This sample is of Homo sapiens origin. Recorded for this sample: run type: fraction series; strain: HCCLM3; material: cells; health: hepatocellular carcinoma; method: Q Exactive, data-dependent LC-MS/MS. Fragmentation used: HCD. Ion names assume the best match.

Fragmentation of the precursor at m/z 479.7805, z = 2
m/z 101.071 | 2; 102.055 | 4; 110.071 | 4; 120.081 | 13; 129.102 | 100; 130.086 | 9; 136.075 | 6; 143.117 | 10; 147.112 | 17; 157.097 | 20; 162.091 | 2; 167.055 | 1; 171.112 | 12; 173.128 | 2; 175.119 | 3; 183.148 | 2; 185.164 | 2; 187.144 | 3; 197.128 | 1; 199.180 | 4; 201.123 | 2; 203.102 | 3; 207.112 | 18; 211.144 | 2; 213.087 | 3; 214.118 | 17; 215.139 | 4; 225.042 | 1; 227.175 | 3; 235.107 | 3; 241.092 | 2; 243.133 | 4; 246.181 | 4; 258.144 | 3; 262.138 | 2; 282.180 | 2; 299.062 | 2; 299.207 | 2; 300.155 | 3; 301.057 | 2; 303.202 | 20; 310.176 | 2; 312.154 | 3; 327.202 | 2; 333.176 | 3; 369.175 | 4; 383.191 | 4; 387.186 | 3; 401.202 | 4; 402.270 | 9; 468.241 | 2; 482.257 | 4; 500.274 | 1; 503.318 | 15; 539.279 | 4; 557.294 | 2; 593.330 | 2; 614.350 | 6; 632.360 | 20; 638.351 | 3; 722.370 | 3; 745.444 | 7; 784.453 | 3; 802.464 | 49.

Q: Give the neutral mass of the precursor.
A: The neutral mass is 957.546 Da, from (m/z − 1.00728) × 2.

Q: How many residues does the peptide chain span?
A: Its length is 9 residues.

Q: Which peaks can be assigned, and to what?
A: y1+ +K 147.112, y2+ +V 246.181, y3+ +G 303.202, y4+ +V 402.270, y5+ +T 503.318, y6+ +E 632.360, y7+ +L 745.444, y8+ +G 802.464, b1+ +[+43.0058]-I 157.097, b2+ +G 214.118, b3+ +L 327.202, b5+ +ET 557.294, y1-NH3+ 130.086, y6-H2O+ 614.350, y8-H2O+ 784.453, b5-H2O+ 539.279, b6-H2O+ 638.351, a1+ 129.102, a3+ 299.207, int. GL-CO 143.117, int. GL 171.112, int. TV-CO 173.128, int. TV 201.123, int. LE-CO 215.139, int. LE 243.133, int. TVG 258.144, int. GLE 300.155, int. ETVG 387.186, int. GLET 401.202, E immonium 102.055

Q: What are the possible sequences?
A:
  [+43.0058]-IGLETVGVK, probability 99%

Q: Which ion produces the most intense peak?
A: m/z 129.102 represents a1+, namely the first residue (I), charge 1+, minus CO.

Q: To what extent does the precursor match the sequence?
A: Error -3.2 ppm vs. calculated m/z 479.7820.

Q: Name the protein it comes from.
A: Thioredoxin reductase 1, cytoplasmic (TXNRD1, Q16881), residues 450 to 458.

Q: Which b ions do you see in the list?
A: b1, b2, b3 and b5.